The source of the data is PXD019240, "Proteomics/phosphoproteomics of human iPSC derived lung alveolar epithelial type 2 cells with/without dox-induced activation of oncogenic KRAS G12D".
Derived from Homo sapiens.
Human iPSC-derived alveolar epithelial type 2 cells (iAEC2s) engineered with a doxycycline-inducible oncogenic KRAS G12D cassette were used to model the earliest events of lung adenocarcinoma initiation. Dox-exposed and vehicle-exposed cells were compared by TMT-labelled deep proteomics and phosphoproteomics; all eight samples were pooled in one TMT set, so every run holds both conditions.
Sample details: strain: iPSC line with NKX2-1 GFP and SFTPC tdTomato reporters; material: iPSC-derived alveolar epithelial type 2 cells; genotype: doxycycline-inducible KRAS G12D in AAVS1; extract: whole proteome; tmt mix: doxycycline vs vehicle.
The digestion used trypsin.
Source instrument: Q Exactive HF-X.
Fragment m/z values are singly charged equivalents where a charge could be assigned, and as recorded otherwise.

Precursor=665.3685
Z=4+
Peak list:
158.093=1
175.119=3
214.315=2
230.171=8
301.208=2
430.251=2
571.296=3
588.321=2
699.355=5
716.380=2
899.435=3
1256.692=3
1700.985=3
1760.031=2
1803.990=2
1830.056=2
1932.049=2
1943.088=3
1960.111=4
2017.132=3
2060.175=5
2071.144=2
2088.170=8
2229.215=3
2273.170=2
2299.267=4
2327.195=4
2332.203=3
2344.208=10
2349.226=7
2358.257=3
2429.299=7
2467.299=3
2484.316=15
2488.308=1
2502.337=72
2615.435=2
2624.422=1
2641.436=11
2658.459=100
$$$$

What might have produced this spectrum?
[TMT6plex]-AEGTQNQSK[TMT6plex]K[TMT6plex]AEGAPNQGR
Chance of being right: 99%

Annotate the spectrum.
158.093 [y1-17] | 175.119 [y1] | 230.171 [cleaved tag] | 301.208 [b1] | 430.251 [b2] | 571.296 [y5] | 588.321 [b4] | 699.355 [y7] | 716.380 [b5] | 899.435 [y9] | 1256.692 [y10] | 1700.985 [y12] | 1760.031 [b10] | 1943.088 [y14] | 1960.111 [b12] | 2017.132 [b13] | 2060.175 [a14] | 2071.144 [y15] | 2088.170 [b14] | 2229.215 [y17] | 2299.267 [b16] | 2358.257 [y18] | 2658.459 [parent]

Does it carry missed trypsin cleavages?
The missed-cleavage count is 2, with no cut after K9 and K10.